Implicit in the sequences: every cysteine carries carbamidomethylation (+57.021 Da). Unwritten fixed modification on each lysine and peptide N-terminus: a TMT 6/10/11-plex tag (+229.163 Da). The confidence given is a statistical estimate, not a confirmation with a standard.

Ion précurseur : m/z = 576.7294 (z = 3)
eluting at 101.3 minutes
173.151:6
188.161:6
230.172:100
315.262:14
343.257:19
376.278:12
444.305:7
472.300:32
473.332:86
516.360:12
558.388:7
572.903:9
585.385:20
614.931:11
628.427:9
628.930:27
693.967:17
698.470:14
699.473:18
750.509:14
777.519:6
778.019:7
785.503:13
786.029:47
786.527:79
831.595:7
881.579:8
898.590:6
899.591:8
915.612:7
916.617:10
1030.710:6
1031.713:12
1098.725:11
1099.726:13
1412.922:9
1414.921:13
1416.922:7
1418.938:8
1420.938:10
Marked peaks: 376.28 [y1 +K] | 473.33 [y2 +P] | 1030.71 [y5 +SLK] | 343.26 [b1 +L] | 472.30 [b2 +E] | 585.39 [b3 +L] | 698.47 [b4 +L] | 785.50 [b5 +S] | 898.59 [b6 +L] | 628.43 [b7(2+) +K] | 315.26 [a1] | 444.31 [a2] | 558.39 [internal-SLK] | 230.17 [intact tag]
Interpretation: LELLSLKPK
Confidence in the match: near certain
Modified residues: only the fixed ones | Explained intensity: 48% | Measured neutral mass: 1727.166 Da | Residues whose order the peaks leave open: none

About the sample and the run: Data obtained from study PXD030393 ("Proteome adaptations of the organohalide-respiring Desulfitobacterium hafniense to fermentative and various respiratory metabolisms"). Source organism: Desulfitobacterium hafniense DCB-2. Conditions of this sample: strain: DCB-2; material: cells; extract: OFF-Gel peptide fraction; fraction: 11. The proteins were cleaved with trypsin. These are HCD spectra acquired on Orbitrap Fusion Lumos.